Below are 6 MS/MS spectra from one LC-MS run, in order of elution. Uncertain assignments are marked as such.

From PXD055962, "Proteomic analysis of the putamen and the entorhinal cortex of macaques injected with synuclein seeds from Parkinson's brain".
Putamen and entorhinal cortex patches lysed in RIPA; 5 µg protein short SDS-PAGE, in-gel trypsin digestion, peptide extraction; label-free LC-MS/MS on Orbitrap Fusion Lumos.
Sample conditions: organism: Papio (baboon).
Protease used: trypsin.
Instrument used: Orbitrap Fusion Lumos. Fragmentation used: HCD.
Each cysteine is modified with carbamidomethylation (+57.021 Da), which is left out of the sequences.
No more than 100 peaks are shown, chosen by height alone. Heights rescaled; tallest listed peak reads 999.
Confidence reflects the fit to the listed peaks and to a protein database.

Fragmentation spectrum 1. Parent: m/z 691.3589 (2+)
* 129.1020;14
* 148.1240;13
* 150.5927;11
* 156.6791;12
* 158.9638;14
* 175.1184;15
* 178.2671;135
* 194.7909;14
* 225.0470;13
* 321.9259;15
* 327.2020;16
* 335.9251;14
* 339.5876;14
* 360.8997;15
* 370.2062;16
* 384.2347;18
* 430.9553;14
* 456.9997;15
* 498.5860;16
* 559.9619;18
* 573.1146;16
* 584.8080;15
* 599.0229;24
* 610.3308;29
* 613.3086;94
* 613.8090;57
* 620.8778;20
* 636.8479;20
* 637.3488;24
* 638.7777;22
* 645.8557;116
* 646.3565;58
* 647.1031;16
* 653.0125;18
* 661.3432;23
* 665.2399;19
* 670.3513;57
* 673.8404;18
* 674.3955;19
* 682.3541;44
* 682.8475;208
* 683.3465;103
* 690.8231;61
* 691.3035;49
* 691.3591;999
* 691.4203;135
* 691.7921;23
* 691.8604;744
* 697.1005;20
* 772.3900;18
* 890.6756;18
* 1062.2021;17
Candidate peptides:
1. VQRPEPSCRPR (high)
Mods: only the fixed ones
Mass error: -0.9 ppm
From protein: Microtubule associated protein 6 (MAP6, A0A8I5NZJ8)
Fragment matches:
y1: 175.12
b3: 384.23
b5: 610.33
parent-H2O^2: 682.35
parent-NH3^2: 682.85
parent-NH3^2 M+1: 683.35
parent^2: 691.36
parent^2 M+1: 691.86
y6: 772.39

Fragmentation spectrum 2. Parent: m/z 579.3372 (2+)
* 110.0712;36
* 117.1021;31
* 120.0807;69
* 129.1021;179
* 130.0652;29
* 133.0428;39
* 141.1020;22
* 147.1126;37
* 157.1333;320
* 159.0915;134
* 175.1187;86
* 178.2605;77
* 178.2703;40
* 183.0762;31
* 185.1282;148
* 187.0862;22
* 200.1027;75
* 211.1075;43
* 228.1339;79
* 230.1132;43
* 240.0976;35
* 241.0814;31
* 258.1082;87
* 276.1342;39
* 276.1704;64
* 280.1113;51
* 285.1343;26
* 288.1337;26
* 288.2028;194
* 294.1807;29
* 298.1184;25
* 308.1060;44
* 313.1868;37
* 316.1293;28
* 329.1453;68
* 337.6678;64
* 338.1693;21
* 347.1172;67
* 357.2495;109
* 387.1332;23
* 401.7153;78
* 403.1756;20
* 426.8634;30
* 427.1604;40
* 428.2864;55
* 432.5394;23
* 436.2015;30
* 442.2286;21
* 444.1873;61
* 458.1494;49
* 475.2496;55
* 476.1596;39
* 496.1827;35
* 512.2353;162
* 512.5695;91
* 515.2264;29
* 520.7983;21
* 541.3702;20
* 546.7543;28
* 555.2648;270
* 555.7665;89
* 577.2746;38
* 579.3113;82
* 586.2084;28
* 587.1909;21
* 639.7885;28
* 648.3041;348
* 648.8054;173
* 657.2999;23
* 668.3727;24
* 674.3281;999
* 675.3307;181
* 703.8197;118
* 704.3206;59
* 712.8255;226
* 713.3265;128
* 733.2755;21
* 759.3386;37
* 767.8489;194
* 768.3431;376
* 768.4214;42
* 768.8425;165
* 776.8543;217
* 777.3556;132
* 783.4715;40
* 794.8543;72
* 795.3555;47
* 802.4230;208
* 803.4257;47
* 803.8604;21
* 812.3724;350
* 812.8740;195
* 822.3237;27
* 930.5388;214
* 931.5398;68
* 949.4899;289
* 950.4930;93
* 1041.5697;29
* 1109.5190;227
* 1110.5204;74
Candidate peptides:
1. VQFNQIAPLK (high)
Mods: none
Mass error: -0.5 ppm
From protein: Contactin associated protein 2 (CNTNAP2, A0A096MZP6)
Fragment matches:
immonium F: 120.08
y1-H2O: 129.10
y1: 147.11
b2-NH3: 211.11
b2: 228.13
y3: 357.25
y4: 428.29
y5: 541.37
y7: 783.47
y8: 930.54
y8 M+1: 931.54
y9-NH3: 1041.57
Probable second peptide in the scan: LAQEWCFKPCEIR, charge 3, m/z 579.61; its peaks: y1 175.12, b2 185.13, y2 288.20, b3 313.19, b4 442.23, y4 577.27, y5 674.33, y6 802.42, y7 949.49, y8 1109.52

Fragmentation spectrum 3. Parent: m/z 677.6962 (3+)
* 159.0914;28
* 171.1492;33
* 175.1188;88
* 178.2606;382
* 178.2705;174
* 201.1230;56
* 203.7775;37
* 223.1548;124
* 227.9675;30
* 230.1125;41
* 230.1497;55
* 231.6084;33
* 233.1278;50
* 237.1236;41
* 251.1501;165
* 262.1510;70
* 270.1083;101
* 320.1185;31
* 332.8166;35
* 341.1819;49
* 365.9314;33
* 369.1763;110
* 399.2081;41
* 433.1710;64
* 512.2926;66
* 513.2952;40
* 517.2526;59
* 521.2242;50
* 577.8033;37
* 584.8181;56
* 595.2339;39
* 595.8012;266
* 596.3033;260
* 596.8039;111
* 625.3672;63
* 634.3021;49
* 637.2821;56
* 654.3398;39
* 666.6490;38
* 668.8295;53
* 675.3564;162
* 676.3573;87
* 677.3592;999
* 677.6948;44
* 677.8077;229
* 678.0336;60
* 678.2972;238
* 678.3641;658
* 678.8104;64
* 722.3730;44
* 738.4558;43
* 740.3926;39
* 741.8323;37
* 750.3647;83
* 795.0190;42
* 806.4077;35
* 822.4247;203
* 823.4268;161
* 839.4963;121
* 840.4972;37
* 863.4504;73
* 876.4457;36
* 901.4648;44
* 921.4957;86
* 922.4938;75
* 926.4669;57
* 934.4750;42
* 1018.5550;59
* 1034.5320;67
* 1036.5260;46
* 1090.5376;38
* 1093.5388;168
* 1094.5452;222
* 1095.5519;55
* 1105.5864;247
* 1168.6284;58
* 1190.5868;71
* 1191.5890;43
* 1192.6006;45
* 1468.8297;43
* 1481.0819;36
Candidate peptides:
1. TKDEYLINSQTIEHIVK (high)
Mods: none
Mass error: -0.8 ppm
From protein: Isoleucine--tRNA ligase, mitochondrial (IARS2, A0A096NAX3)
Fragment matches:
b2: 230.15
y10^2: 584.82
y5: 625.37
b5: 637.28
parent^3: 677.69
parent^3 M+1: 678.03
a6: 722.37
y6: 738.46
b6: 750.36
y7: 839.50
y7 M+1: 840.50
b7: 863.45
y15^2: 901.46
b16-NH3^2: 934.48
y10: 1168.63

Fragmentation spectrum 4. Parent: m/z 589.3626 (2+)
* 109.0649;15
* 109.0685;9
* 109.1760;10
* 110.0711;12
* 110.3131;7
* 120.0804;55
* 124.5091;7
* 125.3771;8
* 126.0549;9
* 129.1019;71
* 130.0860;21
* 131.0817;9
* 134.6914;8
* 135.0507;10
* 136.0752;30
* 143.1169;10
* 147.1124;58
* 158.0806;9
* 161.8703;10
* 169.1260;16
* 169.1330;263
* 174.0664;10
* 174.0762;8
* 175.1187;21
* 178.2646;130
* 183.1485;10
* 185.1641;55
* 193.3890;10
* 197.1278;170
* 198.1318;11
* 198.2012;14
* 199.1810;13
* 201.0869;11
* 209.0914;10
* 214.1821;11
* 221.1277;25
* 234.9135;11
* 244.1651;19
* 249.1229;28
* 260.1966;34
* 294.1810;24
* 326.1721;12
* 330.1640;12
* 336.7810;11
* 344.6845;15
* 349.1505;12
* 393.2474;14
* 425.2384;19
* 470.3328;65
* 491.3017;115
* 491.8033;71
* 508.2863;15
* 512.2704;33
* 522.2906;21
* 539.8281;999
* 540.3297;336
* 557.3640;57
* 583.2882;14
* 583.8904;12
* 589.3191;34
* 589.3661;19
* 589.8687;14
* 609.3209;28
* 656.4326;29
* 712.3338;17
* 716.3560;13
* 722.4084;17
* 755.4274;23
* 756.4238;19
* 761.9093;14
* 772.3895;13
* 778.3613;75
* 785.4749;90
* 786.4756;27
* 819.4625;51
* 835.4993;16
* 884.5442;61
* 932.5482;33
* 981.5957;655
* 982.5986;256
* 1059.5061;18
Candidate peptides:
1. VPPVEVSPLIK (very high)
Mods: none
Mass error: -1.0 ppm
From protein: ATP synthase F(0) complex subunit e, mitochondrial (ATP5ME, A0A096NA85)
Fragment matches:
y1-H2O: 129.10
y1-NH3: 130.09
y1: 147.11
a2: 169.13
b2: 197.13
b2 M+1: 198.13
y2: 260.20
b3: 294.18
int PVE: 326.17
b4: 393.25
int PVEV: 425.24
y4: 470.33
y9^2: 491.30
y9^2 M+1: 491.80
int PVEVS: 512.27
b5: 522.29
y10^2: 539.83
y10^2 M+1: 540.33
y5: 557.36
parent^2: 589.37
parent^2 M+1: 589.87
int PPVEVS: 609.32
y6: 656.43
y7: 785.47
y7 M+1: 786.48
y8: 884.54
y9: 981.60
y9 M+1: 982.60

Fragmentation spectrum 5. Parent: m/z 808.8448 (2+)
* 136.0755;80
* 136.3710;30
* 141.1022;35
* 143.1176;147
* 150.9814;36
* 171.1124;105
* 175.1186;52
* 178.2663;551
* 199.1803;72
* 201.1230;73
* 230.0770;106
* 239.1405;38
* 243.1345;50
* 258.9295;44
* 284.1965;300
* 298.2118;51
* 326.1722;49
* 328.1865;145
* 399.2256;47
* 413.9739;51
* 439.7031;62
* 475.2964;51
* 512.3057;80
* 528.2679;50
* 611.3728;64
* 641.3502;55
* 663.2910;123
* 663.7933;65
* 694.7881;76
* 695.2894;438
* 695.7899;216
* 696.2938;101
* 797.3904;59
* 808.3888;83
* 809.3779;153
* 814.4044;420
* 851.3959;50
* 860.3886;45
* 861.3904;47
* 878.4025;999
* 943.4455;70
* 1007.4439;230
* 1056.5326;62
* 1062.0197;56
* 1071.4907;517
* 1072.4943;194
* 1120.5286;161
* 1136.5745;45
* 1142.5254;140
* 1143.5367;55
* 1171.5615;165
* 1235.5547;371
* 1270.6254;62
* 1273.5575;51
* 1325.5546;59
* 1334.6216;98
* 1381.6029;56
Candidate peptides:
1. DNNMAPYYEALCR (high)
Mods: only the fixed ones
Mass error: -0.5 ppm
From protein: 26S proteasome non-ATPase regulatory subunit 6 (PSMD6, A0A096NDX7)
Fragment matches:
immonium Y: 136.08
y1: 175.12
b2: 230.08
y8: 1071.49
y8 M+1: 1072.49
y9: 1142.53
y9 M+1: 1143.54
y10: 1273.56
Probable second peptide in the scan: AVLVDLEPGTM(ox)DSVR, charge 2, m/z 809.41; its peaks: b2 171.11, b3 284.20, b6 611.37, y8 878.40, y9 1007.44, y10 1120.53, y11 1235.55, y12 1334.62

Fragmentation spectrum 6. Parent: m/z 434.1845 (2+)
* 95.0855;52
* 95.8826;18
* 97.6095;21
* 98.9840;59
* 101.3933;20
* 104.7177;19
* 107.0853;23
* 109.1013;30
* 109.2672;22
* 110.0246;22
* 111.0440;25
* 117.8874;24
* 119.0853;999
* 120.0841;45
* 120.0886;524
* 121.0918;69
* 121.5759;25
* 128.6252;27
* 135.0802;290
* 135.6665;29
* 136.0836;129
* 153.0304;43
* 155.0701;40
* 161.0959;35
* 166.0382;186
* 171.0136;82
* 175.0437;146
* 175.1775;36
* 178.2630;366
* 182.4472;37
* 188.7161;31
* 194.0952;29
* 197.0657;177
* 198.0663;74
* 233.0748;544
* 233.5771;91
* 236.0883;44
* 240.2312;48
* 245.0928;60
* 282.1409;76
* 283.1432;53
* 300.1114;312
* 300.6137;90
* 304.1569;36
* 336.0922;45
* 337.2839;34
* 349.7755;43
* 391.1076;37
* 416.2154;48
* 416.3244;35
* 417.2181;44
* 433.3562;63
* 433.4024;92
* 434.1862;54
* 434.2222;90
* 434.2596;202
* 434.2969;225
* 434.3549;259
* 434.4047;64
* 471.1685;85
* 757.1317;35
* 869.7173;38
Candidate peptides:
1. SNM(ox)QSER (low)
Fragment matches:
y2: 304.16
parent^2: 434.19